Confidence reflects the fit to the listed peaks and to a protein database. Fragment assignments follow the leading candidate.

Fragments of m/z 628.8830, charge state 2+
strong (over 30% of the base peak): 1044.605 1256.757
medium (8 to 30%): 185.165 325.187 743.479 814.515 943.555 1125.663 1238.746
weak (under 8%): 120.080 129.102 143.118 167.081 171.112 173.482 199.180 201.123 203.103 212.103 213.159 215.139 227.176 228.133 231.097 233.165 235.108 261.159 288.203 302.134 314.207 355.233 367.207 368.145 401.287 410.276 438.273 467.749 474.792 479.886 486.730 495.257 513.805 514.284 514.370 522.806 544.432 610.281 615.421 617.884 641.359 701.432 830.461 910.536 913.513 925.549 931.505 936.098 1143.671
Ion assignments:
  288.203 y2 +RL
  401.287 y3 +L
  514.370 y4 +L
  615.421 y5 +T
  743.479 y6 +Q
  814.515 y7 +A
  943.555 y8 +E
  1044.605 y9 +T
  522.806 y9^2
  1143.671 y10 +V
  213.159 b2 +LV
  314.207 b3 +T
  514.284 b5 +EA
  1125.663 b10
  925.549 y8-H2O
  513.805 y9-H2O^2
  185.165 a2
  1256.757 p
  199.180 internal LL-CO
  201.123 internal VT
  203.103 internal TE-CO
  215.139 internal TL
  227.176 internal LL
  231.097 internal TE
  302.134 internal TEA
Best hit: LVTEAQTLLRL
Reliability: very high
Calculated monoisotopic mass: 1255.7500 Da
Mass error: +1.2 ppm
Explained intensity: 75%
Bonds covered: 10 of 10
Residues whose order the peaks leave open: none

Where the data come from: The sample was sourced from Homo sapiens. Sample details: run type: fraction series; strain: SK-N-MC expressing HLA-A*02:01; material: cells; health: Ewing sarcoma; treatment: untreated; extract: HLA class I peptides (bb7.2 immunoprecipitation); fraction: 3. Digestion enzyme: none used. The instrument in this experiment was Orbitrap Fusion.